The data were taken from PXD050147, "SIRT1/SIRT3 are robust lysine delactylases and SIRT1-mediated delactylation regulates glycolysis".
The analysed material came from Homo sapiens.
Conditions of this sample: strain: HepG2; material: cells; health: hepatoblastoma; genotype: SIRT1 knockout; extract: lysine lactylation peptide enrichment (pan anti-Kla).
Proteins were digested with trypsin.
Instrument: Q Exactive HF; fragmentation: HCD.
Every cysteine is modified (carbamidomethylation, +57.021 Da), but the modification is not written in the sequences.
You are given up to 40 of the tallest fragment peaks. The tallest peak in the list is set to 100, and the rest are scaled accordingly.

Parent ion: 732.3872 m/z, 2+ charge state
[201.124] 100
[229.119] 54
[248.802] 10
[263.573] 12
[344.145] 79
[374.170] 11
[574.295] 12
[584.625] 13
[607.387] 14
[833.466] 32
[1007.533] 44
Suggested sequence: DIDISSPEFK[Lactyl]IK
Probability correct: 35%
Measured neutral mass: 1462.760 Da
Annotated peaks: 607.387 (y4), 833.466 (y6 +PE), 1007.533 (y8 +SS), 229.119 (b2 +DI), 344.145 (b3 +D), 201.124 (a2), 374.170 (int(PEF))